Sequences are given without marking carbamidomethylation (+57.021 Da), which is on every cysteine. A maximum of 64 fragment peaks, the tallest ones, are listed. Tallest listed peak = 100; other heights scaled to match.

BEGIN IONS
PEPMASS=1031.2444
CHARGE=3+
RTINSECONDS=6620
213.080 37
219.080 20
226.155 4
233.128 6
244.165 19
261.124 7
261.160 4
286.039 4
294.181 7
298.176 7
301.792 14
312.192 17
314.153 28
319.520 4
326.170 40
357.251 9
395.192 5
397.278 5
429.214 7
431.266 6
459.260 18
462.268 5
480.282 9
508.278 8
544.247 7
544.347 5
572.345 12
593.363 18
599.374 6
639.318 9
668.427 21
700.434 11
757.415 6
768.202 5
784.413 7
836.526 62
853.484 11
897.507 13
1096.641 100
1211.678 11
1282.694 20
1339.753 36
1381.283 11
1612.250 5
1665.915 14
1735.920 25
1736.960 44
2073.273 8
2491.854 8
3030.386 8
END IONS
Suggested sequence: MSIPDIPTLFLKPATALADPYPAPTIIPK
P(correct): 0.90
Mods: none | Error: +1.1 ppm | Intensity explained: 65% | Bond coverage: 10 of 28 | Protein: Fumarylacetoacetase-like C-terminal domain-containing protein (SMACR_01852, A0A8S9A0D3) | Position in protein: 94-122 | Protein's organism: Sordaria macrospora | Observed mass: 3090.711 Da
Interpreted peaks: 244.165 y2, 357.251 y3, 668.427 y6, 836.526 y8, 1096.641 y10, 1211.678 y11, 1282.694 y12, 219.080 b2, 429.214 b4, 544.247 b5, 226.155 y2-H2O, 314.153 b3-H2O, 639.318 b6-H2O, 1339.753 b12-NH3, 233.128 internal PY-CO, 261.124 internal PY, 261.160 internal LF, 294.181 internal IPT-H2O, 298.176 internal SIP, 312.192 internal IPT, 326.170 internal IPD, 459.260 internal PTLF, 480.282 internal PAPTI, 572.345 internal PTLFL, 593.363 internal PAPTII

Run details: The sample comes from Sordaria macrospora. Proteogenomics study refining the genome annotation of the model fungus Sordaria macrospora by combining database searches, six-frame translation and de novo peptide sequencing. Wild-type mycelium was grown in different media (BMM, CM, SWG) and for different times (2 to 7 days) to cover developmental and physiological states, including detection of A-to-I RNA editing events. Conditions of this sample: strain: R19027 (wild type); genotype: wild type; genome: PRJNA391581; material: mycelium; time: 7 days; medium: BMM liquid medium; method: trypsin digestion, pH 8. Cleaved with trypsin.